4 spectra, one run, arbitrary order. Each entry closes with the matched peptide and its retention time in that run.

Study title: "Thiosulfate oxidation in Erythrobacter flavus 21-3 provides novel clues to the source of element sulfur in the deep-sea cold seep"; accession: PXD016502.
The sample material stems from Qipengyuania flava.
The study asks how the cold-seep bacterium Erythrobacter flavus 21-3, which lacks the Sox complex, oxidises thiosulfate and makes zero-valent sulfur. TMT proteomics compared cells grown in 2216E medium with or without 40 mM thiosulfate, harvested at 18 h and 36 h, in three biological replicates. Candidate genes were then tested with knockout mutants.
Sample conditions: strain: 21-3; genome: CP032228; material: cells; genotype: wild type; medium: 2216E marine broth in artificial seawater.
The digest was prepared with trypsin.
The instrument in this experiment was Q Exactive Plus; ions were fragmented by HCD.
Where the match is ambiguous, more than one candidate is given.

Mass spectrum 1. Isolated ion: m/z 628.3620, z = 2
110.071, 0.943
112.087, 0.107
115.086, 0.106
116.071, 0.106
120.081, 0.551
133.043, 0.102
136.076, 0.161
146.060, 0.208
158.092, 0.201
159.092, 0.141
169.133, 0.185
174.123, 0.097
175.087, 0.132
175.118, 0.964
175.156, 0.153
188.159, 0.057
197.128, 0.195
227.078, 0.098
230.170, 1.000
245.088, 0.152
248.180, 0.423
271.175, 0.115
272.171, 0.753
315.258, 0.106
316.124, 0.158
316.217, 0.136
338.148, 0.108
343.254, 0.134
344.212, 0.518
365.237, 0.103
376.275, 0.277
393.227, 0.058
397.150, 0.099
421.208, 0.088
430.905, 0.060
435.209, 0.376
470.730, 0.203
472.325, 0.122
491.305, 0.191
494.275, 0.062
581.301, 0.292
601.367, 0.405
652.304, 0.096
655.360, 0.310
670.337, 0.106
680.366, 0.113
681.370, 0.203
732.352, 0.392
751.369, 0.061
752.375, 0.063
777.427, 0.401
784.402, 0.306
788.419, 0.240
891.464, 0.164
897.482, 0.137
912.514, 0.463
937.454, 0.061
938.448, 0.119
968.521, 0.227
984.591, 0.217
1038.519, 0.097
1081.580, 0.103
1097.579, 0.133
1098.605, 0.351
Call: (+229.16)-NPVDELAIR (secure, 99%)
Peak assignments: 175.118 -> y1; 472.325 -> y4; 601.367 -> y5; 912.514 -> y8; 344.212 -> b1; 655.360 -> b4; 784.402 -> b5; 897.482 -> b6; 968.521 -> b7; 158.092 -> y1-NH3; 271.175 -> y2-NH3; 316.217 -> a1; 112.087 -> Imm-R-NH3; 230.170 -> cleaved tag
tR = 20.5 min

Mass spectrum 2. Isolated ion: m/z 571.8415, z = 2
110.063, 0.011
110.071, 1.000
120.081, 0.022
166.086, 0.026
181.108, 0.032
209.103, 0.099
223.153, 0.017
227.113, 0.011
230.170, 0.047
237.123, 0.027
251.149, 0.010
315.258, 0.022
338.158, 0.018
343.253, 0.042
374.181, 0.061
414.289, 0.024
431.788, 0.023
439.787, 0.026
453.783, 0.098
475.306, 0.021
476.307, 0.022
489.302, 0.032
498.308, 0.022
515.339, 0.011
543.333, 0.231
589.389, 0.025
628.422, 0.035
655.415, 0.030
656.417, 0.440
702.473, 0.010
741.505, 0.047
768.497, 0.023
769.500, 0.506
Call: (+229.16)-IAELLHAF (secure, 99%)
Peak assignments: 166.086 -> y1; 237.123 -> y2; 374.181 -> y3; 343.253 -> b1; 414.289 -> b2; 543.333 -> b3; 656.417 -> b4; 769.500 -> b5; 453.783 -> b6(2+); 489.302 -> b7(2+); 315.258 -> a1; 515.339 -> a3; 628.422 -> a4; 741.505 -> a5; 181.108 -> int(HA-CO); 209.103 -> int(HA); 223.153 -> int(LH-CO); 251.149 -> int(LH); 110.071 -> Imm-H; 120.081 -> Imm-F; 230.170 -> cleaved tag
tR = 31.9 min

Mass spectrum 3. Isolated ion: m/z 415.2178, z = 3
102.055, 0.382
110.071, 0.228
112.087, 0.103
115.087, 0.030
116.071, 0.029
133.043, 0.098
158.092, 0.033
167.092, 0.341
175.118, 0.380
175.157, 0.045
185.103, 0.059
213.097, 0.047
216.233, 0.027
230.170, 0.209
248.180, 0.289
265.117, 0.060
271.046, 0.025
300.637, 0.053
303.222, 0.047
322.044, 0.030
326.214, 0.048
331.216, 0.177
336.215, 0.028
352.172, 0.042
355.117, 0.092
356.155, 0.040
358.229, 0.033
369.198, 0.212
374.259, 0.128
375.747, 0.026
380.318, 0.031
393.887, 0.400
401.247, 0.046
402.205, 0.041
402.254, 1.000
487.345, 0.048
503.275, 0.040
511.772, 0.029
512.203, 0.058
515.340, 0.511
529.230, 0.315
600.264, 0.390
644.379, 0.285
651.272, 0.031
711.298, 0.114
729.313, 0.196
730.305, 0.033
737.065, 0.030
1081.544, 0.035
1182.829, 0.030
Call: (+229.16)-TALEAC(+57.02)H(+57.02)R (probable, 90%)
Peak assignments: 175.118 -> y1; 369.198 -> y2; 185.103 -> y2(2+); 529.230 -> y3; 265.117 -> y3(2+); 600.264 -> y4; 300.637 -> y4(2+); 729.313 -> y5; 331.216 -> b1; 402.254 -> b2; 515.340 -> b3; 644.379 -> b4; 158.092 -> y1-NH3; 352.172 -> y2-NH3; 512.203 -> y3-NH3; 711.298 -> y5-H2O; 356.155 -> y5-H2O(2+); 303.222 -> a1; 374.259 -> a2; 487.345 -> a3; 355.117 -> int(C(+57.02)H(+57.02)); 102.055 -> Imm-E; 110.071 -> Imm-H; 112.087 -> Imm-R-NH3; 133.043 -> Imm-C(cam); 230.170 -> cleaved tag
tR = 7.5 min

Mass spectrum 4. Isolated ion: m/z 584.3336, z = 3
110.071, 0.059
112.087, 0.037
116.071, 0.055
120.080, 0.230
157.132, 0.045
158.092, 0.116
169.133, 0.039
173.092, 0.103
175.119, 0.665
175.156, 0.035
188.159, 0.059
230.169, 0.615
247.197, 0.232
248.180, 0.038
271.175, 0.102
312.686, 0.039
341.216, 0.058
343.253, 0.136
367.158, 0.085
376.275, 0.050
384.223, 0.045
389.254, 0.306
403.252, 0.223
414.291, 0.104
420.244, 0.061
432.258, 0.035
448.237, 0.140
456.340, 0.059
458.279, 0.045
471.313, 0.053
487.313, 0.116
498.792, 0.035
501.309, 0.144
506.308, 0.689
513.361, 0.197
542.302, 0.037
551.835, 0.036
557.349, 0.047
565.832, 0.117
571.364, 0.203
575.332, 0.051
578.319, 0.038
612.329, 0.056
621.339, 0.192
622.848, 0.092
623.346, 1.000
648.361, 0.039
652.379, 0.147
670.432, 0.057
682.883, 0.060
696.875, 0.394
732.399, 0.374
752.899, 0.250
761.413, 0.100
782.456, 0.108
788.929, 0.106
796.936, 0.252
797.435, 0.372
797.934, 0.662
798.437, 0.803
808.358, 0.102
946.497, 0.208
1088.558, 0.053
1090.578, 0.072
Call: (+229.16)-W(+31.99)K(+229.16)PVEDFAIR (probable, 90%)
Peak assignments: 175.119 -> y1; 506.308 -> y4; 621.339 -> y5; 946.497 -> y8; 652.379 -> y9(2+); 448.237 -> b1; 403.252 -> b2(2+); 501.309 -> b4(2+); 565.832 -> b5(2+); 623.346 -> b6(2+); 696.875 -> b7(2+); 732.399 -> b8(2+); 158.092 -> y1-NH3; 271.175 -> y2-NH3; 420.244 -> a1; 112.087 -> Imm-R-NH3; 120.080 -> Imm-F; 230.169 -> cleaved tag
tR = 22.5 min